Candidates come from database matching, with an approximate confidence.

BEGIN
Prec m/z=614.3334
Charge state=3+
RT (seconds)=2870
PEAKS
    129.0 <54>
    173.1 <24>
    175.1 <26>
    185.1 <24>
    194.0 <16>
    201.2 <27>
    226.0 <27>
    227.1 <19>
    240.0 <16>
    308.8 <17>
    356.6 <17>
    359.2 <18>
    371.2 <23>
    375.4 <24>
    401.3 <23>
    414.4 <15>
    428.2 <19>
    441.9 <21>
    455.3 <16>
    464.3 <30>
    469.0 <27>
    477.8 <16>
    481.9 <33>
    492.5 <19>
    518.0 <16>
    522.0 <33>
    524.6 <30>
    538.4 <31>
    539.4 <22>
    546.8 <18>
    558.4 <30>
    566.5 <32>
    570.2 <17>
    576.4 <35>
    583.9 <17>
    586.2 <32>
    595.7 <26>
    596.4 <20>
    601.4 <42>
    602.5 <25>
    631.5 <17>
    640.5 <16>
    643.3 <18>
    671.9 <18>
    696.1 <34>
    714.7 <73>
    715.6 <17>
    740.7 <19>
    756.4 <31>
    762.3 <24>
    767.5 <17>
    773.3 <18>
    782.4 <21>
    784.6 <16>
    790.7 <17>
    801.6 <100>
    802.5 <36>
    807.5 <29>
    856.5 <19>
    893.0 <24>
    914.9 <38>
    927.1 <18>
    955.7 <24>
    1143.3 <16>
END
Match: KQIEDQNALSINQALR, 0.99
Modified residues: none
Formula: C77H133N25O27
Calculated mass: 1839.9803 Da
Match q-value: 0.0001
Neutral mass: 1839.978 Da
Residues whose order the peaks leave open: K1-E4, D5-N7, N12-Q13, A14-L15
Explained peaks: {"y1": 175.1, "y3": 359.2, "y7^2": 401.3, "b8-H2O^2": 455.3, "b8^2": 464.3, "b5-H2O": 596.4, "y5": 601.4, "y12^2": 671.9, "y6": 714.7, "y6+i": 715.6, "y7": 801.6, "y7+i": 802.5, "b7": 856.5, "y8": 914.9}

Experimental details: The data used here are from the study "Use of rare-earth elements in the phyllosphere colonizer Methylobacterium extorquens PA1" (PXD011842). Sample organism: Methylorubrum extorquens PA1. Recorded for this sample: strain: PA1; material: bacterial cells. The peptides come from proteins digested with trypsin. Instrument used: Orbitrap Fusion. Fragmentation used: HCD. The fragment scans are low resolution (about ±0.5 m/z).